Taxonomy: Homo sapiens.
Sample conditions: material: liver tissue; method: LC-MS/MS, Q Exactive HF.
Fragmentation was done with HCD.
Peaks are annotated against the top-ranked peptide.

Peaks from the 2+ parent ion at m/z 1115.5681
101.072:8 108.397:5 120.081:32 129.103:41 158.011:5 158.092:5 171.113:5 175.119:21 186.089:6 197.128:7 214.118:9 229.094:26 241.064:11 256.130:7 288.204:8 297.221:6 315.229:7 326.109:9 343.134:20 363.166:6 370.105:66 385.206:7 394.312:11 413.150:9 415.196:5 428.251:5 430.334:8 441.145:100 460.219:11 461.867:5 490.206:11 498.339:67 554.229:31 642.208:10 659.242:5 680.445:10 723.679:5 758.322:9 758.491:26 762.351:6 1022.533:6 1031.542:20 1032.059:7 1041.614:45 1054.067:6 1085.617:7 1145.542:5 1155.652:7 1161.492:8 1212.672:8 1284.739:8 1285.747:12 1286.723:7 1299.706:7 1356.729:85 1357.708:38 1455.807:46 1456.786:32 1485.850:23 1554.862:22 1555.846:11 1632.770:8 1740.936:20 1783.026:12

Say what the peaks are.
175.119 = y1, 288.204 = y2, 498.339 = y4, 758.491 = y6, 1041.614 = y9, 1155.652 = y10, 1212.672 = y11, 1299.706 = y12, 1356.729 = y13, 1455.807 = y14, 1554.862 = y15, 1740.936 = y17, 229.094 = b2, 343.134 = b3, 490.206 = b4, 158.092 = y1-17, 326.109 = b3-17, 659.242 = b6-17, 758.322 = b7-17, 385.206 = internal-GEVV, 120.081 = immonium F

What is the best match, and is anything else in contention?
NNNFGEVVGSGNPADFIPILR (prob. 99%)